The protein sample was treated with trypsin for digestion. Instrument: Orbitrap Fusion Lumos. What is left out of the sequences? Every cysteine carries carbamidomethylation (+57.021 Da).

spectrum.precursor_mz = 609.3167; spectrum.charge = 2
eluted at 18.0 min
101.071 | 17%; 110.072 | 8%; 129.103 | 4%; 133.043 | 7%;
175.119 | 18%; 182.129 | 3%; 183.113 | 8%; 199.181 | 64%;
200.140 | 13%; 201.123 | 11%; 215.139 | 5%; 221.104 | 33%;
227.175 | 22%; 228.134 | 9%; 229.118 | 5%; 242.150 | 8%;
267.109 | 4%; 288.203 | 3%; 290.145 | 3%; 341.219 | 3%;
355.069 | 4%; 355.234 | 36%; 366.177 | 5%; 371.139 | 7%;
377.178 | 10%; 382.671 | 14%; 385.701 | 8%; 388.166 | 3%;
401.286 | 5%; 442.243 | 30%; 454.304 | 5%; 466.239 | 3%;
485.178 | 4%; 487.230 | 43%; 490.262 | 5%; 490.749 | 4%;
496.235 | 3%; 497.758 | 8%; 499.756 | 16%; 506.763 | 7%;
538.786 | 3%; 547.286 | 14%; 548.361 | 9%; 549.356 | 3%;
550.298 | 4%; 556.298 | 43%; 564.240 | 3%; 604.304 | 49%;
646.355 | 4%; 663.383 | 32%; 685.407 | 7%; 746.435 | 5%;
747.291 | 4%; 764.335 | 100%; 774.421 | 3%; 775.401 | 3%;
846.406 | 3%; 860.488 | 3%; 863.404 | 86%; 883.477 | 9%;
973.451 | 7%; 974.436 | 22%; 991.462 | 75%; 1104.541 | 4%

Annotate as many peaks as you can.
y1 at 175.119, y2 at 290.145, y3 at 377.178, y4 at 490.262, y5 at 547.286, y6 at 604.304, y7 at 764.335, y7++ at 382.671, y8 at 863.404, y9 at 991.462, y9++ at 496.235, y10 at 1104.541, b2 at 227.175, b3 at 355.234, b4 at 454.304, y9-H2O at 973.451, y9-NH3 at 974.436, y9-H2O++ at 487.230, a2 at 199.181, int LS-H2O at 183.113, int QV-CO at 200.140, int LS at 201.123, int QV at 228.134, int IQ at 242.150, int IQV at 341.219, int QVC at 388.166, imm. Q at 101.071, imm. C(cam) at 133.043

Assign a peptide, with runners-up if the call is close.
LIQVCGGLSDR, secure, 99%